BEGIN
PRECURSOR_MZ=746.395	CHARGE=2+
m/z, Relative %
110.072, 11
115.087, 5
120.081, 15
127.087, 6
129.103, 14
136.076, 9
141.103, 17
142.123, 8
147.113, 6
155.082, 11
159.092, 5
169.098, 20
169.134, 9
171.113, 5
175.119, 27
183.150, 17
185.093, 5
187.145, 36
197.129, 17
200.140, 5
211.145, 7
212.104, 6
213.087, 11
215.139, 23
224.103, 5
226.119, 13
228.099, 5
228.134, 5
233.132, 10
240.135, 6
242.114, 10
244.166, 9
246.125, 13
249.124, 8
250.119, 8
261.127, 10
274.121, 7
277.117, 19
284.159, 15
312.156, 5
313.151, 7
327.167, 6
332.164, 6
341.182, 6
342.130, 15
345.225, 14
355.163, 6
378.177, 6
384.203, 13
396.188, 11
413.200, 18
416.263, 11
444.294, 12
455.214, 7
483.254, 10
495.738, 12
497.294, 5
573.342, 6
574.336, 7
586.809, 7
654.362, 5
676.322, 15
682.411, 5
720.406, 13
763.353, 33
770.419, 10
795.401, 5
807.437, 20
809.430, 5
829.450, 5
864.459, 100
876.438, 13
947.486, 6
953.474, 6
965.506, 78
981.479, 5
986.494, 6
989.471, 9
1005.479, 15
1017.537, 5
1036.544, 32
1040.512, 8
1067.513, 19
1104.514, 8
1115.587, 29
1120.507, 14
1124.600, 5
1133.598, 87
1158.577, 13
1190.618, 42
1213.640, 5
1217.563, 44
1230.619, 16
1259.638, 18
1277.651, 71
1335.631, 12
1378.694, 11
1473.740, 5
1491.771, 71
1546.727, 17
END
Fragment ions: 864.459: y8 | 1133.598: y11 | 965.506: y9 | 1277.651: y13 | 1190.618: y12 | 187.145: a2 | 1036.544: y10 | 1115.587: y11-H2O | 175.119: y1 | 215.139: b2 | 169.098: PA internal | 807.437: y7 | 277.117: FE internal | 1259.638: y13-H2O | 197.129: b2-H2O | 141.103: PA-CO internal | 120.081: Imm-F | 284.159: b3-H2O | 345.225: y3 | 226.119: GPA internal | 720.406: y6 | 444.294: y4 | 1378.694: y14 | 155.082: GP internal | 242.114: SGP internal | 483.254: y9(2+) | 249.124: FE-CO internal | 313.151: SGPA internal | 586.809: y12-H2O(2+) | 327.167: GPAT internal | 127.087: GP-CO internal | 573.342: y5 | 341.182: b4-H2O | 224.103: SGP-H2O internal | 171.113: GL internal
Suggested sequence: ITSGPATGSFEVGLR
Est. probability: 0.99
Modified residues: none; Elemental formula: C65H106N18O22; Calculated monoisotopic mass: 1490.7729 Da; Matched intensity: 54%; Source protein: Isonitrile hydratase (inhA3, A0ABY3Z5H3); Location: 151-165; Species: Streptomyces rimosus; Stretches of unproven order: G13-L14

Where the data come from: The biological material was derived from Streptomyces rimosus subsp. rimosus. Sample details: material: cells. The peptides result from digestion with trypsin. The data come from Q Exactive HF. These are deconvoluted peaks, so an ion of higher charge, the precursor included, can appear at its 1+ m/z.